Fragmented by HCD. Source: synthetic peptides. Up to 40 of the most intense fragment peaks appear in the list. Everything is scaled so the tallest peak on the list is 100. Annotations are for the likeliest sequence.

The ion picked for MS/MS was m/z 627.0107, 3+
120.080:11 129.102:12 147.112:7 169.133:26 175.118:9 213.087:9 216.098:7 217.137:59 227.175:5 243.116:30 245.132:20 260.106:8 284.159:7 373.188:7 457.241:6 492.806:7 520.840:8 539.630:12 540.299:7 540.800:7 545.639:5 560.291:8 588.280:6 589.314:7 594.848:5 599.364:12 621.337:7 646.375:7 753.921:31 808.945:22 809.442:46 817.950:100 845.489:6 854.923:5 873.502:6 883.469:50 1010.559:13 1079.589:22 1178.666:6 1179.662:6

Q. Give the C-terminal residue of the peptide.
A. Lysine (K)

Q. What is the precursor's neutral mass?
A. Taking the proton mass 1.00728 off the m/z and then multiplying by 3 gives 1878.010 Da.

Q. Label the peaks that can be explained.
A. imm(F) 120.080 | y1-H2O 129.102 | y1 147.112 | internal QS 216.098 | a2 217.137 | b2 245.132 | internal MQ 260.106 | b3 373.188 | internal QSQI 457.241 | y8^2+ 540.299 | y8^2+ isotope 540.800 | y13^3+ 545.639 | b5 588.280 | y14^3+ 589.314 | p-NH3^3+ 621.337 | y10^2+ 646.375 | y12^2+ 753.921 | y13-H2O^2+ 808.945 | y13-NH3^2+ 809.442 | y13^2+ 817.950 | y6 845.489 | y14^2+ 883.469 | y8 1079.589 | y9 1178.666 | y9 isotope 1179.662

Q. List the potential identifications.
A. IMQSQIVSFYFKLFK (0.99)